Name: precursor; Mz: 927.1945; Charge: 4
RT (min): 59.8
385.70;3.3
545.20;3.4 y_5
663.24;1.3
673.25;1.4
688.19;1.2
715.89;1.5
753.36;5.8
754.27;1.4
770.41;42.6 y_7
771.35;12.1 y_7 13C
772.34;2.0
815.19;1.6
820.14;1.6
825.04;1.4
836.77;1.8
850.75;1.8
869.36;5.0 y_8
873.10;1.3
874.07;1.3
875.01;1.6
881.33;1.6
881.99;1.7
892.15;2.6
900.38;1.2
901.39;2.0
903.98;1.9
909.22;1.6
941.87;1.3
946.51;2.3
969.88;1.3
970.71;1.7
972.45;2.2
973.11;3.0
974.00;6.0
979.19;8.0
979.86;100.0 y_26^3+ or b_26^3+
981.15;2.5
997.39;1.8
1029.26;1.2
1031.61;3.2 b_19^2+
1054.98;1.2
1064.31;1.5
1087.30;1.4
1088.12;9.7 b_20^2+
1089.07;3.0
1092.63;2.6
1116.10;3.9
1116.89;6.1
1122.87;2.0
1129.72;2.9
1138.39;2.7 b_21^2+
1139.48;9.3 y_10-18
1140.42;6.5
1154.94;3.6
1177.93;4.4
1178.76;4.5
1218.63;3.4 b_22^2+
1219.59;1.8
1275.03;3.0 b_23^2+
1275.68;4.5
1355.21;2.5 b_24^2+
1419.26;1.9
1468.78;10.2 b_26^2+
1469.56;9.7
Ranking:
1. MHSPQTSAM(+15.99)LFTVDNEAGKITC(+57.02)LC(+57.02)QVPQNAANR	tentative, 50%
2. M(+15.99)HSPQTSAMLFTVDNEAGKITC(+57.02)LC(+57.02)QVPQNAANR	tentative, 45%
The doubt is over which residue is modified.
Neutral mass: 3704.749 Da

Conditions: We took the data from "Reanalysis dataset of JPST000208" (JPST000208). Taxonomy: Homo sapiens. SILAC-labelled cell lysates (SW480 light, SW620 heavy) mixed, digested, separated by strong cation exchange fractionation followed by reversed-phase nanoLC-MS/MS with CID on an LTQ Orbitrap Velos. Experimental condition: material: cultured cells; health: colorectal cancer; mixed cell lines: SW480 (non-metastatic) and SW620 (metastatic). Digestion protease: trypsin. These spectra were measured on LTQ Orbitrap Velos. Expect fragment mass errors of up to 0.5 m/z.